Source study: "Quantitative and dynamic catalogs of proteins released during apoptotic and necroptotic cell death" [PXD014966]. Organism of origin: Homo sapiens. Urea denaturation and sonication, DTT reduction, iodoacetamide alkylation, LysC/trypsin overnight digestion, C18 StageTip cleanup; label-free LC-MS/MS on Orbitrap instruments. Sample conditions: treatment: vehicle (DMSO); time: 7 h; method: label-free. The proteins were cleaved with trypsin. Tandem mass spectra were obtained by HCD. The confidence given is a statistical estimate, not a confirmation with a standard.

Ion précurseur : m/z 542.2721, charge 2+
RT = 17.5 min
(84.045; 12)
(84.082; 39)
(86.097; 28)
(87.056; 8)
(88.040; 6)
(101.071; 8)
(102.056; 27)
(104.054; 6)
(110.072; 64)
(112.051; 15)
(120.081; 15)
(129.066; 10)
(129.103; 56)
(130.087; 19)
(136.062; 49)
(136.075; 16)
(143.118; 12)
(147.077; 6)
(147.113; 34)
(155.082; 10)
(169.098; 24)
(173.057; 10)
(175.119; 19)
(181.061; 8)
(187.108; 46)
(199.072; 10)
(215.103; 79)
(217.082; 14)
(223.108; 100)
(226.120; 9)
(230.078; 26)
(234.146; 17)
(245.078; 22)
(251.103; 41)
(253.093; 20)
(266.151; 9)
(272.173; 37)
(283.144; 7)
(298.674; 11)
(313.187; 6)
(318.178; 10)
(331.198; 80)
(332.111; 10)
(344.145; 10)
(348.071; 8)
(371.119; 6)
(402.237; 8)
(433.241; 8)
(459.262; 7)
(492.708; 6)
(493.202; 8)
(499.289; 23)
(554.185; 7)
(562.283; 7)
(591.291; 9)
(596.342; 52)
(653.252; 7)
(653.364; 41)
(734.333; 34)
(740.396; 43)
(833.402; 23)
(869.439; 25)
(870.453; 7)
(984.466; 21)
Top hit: VDESGPPAPSK
Match confidence: confident, 99%
Mods: none
Elemental formula: C46H74N12O18
Calculated mass: 1082.5244 Da
Precursor error: +4.8 ppm
Explained intensity: 48%
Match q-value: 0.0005
Source protein: Sister chromatid cohesion protein PDS5 homolog A (PDS5A, Q29RF7)
Protein positions: 1257-1267
Protein's organism: Homo sapiens
Observed mass: 1082.530 Da
Peak assignments:
- 147.113: y1
- 234.146: y2
- 331.198: y3
- 402.237: y4
- 499.289: y5
- 596.342: y6
- 298.674: y6++
- 653.364: y7
- 740.396: y8
- 869.439: y9
- 984.466: y10
- 215.103: b2
- 344.145: b3
- 129.103: y1-H2O
- 130.087: y1-NH3
- 313.187: y3-H2O
- 318.178: y7-H2O++
- 187.108: a2
- 266.151: internal-PPA
- 332.111: internal-DES
- 84.045: immonium E-H2O
- 84.082: immonium K-NH3
- 88.040: immonium D
- 102.056: immonium E